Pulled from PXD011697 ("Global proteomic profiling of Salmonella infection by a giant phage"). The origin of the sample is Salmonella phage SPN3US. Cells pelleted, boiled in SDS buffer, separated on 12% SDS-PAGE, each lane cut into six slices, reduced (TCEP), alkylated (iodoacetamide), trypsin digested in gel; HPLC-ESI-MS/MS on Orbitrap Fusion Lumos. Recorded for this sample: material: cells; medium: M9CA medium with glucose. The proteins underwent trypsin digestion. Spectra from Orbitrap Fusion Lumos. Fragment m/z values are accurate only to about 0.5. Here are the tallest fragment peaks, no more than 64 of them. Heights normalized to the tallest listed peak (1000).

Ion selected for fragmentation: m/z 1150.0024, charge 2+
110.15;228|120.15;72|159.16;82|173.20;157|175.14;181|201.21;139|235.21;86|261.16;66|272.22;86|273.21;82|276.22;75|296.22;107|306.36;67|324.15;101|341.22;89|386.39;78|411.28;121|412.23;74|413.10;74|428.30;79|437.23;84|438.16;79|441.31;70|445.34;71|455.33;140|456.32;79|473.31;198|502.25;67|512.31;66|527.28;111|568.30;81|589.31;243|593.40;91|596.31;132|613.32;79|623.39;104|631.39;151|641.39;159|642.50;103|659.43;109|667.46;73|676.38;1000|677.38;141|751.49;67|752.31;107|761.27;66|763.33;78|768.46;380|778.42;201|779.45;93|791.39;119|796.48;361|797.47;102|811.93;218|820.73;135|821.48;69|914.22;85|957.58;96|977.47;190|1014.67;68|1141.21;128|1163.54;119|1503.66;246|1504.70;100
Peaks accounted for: 175.14 [y1 +R] | 306.36 [y2 +M] | 589.31 [y4 +PW] | 676.38 [y5 +S] | 791.39 [y6 +D] | 977.47 [y8 +GE] | 1163.54 [y9 +W] | 1503.66 [y12 +PEN] | 752.31 [y12²⁺] | 914.22 [y14²⁺ +WH] | 957.58 [y15²⁺ +S] | 1014.67 [y16²⁺ +N] | 201.21 [b2 +TV] | 272.22 [b3 +A] | 386.39 [b4 +N] | 473.31 [b5 +S] | 659.43 [b6 +W] | 796.48 [b7 +H] | 811.93 [y13-H2O²⁺] | 455.33 [b5-H2O] | 641.39 [b6-H2O] | 778.42 [b7-H2O] | 173.20 [a2] | 445.34 [a5] | 631.39 [a6] | 768.46 [a7] | 1141.21 [p-H2O²⁺] | 110.15 [Imm-H] | 159.16 [Imm-W] | 677.38 [y5 13C] | 797.47 [b7 13C] | 1504.70 [y12 13C]
Interpretation: TVANSWHPENWGEDSPWMR
P(correct): 99%
Molecular formula: C102H139N29O31S
Monoisotopic mass: 2297.9912 Da
Matched intensity: 68%
Precursor neutral mass: 2297.990 Da
Order not fixed by the main ion series: T1-V2, P8-N10, G12-E13, P16-W17